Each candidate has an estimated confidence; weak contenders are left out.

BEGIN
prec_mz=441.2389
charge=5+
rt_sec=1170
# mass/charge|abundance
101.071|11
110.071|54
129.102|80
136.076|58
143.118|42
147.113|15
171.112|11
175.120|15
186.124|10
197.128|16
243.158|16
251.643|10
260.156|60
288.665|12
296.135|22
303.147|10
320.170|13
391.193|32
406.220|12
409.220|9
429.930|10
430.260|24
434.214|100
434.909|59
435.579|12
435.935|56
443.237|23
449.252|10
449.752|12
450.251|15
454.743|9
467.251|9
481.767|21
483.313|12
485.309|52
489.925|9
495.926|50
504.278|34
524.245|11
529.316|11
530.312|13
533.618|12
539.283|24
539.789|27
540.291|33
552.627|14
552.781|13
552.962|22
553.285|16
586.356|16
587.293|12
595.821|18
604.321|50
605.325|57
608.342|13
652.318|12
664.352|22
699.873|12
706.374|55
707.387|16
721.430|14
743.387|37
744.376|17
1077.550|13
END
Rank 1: YRNIGISAHIDAGKTTLSER (99%)
Formula: C94H156N30O31
Mass error: +1.3 ppm
Intensity explained: 58%
Stretches of unproven order: Y1-R2, A12-K14, S18-E19
Fragment annotation: y1+ = 175.12, y3+ = 391.19, y4+ = 504.28, y5+ = 605.33, y6+ = 706.37, y9++ = 481.77, y10+ = 1077.55, y10++ = 539.28, y11++ = 595.82, y12++ = 664.35, y12+++ = 443.24, y13++ = 699.87, y14++ = 743.39, y14+++ = 495.93, y15+++ = 533.62, y16+++ = 552.63, b2+ = 320.17, b3+ = 434.21, b5+ = 604.32, y7-NH3++ = 409.22, b2-NH3+ = 303.15, b5-NH3+ = 587.29, a3+ = 406.22, int. IG-CO = 143.12, int. IG = 171.11, int. GK = 186.12, int. SAH = 296.14, immonium H = 110.07, immonium Y = 136.08, y10++ isotope = 539.79, y10++ 2nd isotope = 540.29, y16+++ isotope = 552.96

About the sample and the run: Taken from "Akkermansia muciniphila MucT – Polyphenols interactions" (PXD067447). Organism(s): Akkermansia muciniphila ATCC BAA-835. Digestion enzyme: trypsin. Acquisition: HCD on Orbitrap Exploris 480.